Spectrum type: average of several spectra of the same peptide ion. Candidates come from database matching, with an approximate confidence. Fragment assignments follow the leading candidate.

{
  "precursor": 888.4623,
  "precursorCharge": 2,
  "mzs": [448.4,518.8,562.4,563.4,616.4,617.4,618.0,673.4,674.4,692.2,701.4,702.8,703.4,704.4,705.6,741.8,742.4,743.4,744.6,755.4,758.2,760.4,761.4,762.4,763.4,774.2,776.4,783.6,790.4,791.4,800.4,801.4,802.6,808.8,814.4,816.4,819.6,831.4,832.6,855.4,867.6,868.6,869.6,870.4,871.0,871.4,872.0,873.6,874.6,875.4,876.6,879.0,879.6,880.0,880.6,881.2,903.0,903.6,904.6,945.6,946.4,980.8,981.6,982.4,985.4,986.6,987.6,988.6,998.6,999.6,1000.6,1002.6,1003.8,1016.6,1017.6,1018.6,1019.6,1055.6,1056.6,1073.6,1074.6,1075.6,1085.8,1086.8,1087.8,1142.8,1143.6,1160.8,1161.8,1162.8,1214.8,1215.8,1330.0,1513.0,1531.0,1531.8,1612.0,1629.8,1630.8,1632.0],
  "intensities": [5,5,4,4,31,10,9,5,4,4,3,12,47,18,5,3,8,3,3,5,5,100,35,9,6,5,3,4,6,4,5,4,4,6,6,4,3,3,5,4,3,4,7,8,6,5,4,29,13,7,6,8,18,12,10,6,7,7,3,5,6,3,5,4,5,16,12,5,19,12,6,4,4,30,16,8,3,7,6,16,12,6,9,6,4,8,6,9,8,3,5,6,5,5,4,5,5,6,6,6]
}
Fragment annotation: 760.4 y8; 703.4 y7; 761.4 y8 13C; 616.4 y6; 1016.6 b10; 873.6 y9; 998.6 b10-H2O; 879.6 p-H2O(2+); 704.4 y7 13C; 986.6 y10; 1017.6 b10 13C; 1073.6 b11; 874.6 y9 13C; 1074.6 b11 13C; 987.6 y10 13C; 617.4 y6 13C; 1085.8 y11; 1160.8 b12; 1161.8 b12 13C; 742.4 y8-H2O; 903.6 b9; 1055.6 b11-H2O; 1630.8 b17 13C; 1629.8 b17; 790.4 b8; 1086.8 y11 13C; 673.4 b7-H2O; 448.4 y4; 1214.8 y12; 562.4 b6; 904.6 b9 13C
Peptide matches:
- ASGQAFEVILGSPASDVK (very high)
Mods: none | Elemental formula: C78H126N20O27 | Theoretical neutral mass: 1774.9101 Da | Backbone bonds with an ion: 9 of 17

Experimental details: The sample under study is from Danio rerio. The data were collected using CID fragmentation. Fragment m/z values are accurate only to about 0.5.